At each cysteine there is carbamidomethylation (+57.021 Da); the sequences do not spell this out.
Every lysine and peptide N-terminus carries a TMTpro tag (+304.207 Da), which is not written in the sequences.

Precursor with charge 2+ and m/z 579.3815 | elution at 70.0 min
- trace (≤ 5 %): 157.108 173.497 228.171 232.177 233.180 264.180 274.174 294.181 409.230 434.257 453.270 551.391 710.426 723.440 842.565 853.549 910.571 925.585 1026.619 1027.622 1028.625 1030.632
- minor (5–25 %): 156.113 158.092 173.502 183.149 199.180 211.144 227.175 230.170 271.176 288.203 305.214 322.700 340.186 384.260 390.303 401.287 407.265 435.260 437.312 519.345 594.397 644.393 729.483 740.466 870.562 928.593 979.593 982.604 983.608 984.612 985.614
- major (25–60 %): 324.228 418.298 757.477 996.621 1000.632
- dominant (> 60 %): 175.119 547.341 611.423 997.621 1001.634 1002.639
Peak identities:
y1 175.119
y2 288.203
y3 401.287
y5 611.423
y6 740.466
b1 418.298
b2 547.341
b3 644.393
b4 757.477
b5 870.562
y1-H2O 157.108
y1-NH3 158.092
y2-NH3 271.176
y3-NH3 384.260
y5-NH3 594.397
y6-NH3 723.440
a1 390.303
a2 519.345
a4 729.483
a5 842.565
int(PI-CO) 183.149
int(II-CO) 199.180
int(PI) 211.144
int(II) 227.175
int(PII) 324.228
int(EPI) 340.186
int(PIIL) 437.312
int(EPII) 453.270
intact tag 305.214
Assignment: LEPIILR (confidence 0.85); else LEPLILR (confidence 0.05); else LEPLLLR (confidence 0.05)
Formula: C48[13C]7H97N11[15N]2O13; Error: -1.7 ppm; Intensity explained: 56%; Bond coverage: 6 of 6; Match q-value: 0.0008; Precursor neutral mass: 1156.748 Da

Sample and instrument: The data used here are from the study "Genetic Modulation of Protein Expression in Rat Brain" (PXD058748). Taxonomy: Rattus norvegicus. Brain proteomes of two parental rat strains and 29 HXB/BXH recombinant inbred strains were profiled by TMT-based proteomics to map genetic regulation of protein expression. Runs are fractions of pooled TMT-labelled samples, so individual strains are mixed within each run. Sample details: material: whole brain. Protease used: trypsin. Spectra were recorded on Orbitrap Fusion using HCD fragmentation.